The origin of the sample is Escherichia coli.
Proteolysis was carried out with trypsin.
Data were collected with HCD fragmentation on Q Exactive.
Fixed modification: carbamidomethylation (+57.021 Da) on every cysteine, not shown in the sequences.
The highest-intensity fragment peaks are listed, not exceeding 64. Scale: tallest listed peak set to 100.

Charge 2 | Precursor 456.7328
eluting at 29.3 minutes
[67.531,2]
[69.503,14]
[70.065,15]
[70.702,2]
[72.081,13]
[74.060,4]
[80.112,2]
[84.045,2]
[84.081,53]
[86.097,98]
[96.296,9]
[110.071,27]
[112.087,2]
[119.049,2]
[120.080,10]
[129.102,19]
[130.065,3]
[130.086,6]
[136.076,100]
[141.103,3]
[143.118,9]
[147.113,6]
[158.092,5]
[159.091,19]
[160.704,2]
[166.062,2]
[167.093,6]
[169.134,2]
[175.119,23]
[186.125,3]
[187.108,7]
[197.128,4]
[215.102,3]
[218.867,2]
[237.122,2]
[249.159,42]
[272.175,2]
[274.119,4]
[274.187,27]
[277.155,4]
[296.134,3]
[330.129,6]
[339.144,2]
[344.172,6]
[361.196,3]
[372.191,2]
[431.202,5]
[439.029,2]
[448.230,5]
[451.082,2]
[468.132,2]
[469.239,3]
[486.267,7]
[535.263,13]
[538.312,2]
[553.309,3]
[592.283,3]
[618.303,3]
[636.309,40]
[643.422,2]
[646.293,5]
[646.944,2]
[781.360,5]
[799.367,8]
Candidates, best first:
- LYTSSWR (confidence 99%)
Calculated monoisotopic mass: 911.4501 Da
Mass error: +1.0 ppm
Matched intensity: 56%
Bond coverage: 6 of 6
Source protein: RNA chaperone ProQ (proQ, Q8XCM4)
Protein positions: 63-69
Protein's organism: Escherichia coli
Measured neutral mass: 911.451 Da
Peak assignments: y1 at 175.119, y2 at 361.196, y3 at 448.230, y4 at 535.263, y5 at 636.309, y6 at 799.367, b2 at 277.155, y1-NH3 at 158.092, y2-NH3 at 344.172, y3-NH3 at 431.202, y5-H2O at 618.303, y6-H2O at 781.360, a2 at 249.159, SW internal at 274.119, T immonium at 74.060, L/I immonium at 86.097, R-NH3 immonium at 112.087, Y immonium at 136.076, W immonium at 159.091